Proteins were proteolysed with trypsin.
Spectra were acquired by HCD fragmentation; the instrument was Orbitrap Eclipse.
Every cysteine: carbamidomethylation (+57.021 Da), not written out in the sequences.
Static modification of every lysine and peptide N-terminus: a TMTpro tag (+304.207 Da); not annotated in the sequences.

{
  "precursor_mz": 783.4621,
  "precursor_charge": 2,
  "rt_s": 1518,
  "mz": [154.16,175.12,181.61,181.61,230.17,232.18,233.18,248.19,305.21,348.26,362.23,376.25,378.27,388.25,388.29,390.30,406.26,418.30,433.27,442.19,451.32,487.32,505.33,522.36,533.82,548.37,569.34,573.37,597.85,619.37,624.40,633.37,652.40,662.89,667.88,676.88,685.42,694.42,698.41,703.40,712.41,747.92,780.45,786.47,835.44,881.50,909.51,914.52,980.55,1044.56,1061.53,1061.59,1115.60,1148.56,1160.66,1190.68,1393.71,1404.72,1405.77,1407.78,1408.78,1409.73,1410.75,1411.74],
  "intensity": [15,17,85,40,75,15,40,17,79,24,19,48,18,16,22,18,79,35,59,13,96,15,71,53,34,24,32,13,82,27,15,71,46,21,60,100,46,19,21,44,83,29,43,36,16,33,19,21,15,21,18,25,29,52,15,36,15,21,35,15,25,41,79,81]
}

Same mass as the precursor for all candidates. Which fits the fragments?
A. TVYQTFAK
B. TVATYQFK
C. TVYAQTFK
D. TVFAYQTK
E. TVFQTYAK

E: TVFQTYAK. The number of matched b and y ions is 8 for A, 6 for B, 6 for C, 8 for D and 14 for E.

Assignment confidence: almost certain
Assignments:
451.32: y1
305.21: cleaved tag
406.26: b1
505.33: b2
522.36: y2
685.42: y3
652.40: b3
780.45: b4
786.47: y4
881.50: b5
1115.60: b7
1061.59: y6
1044.56: b6
914.52: y5
378.27: a1
487.32: b2-18
1160.66: y7
624.40: a3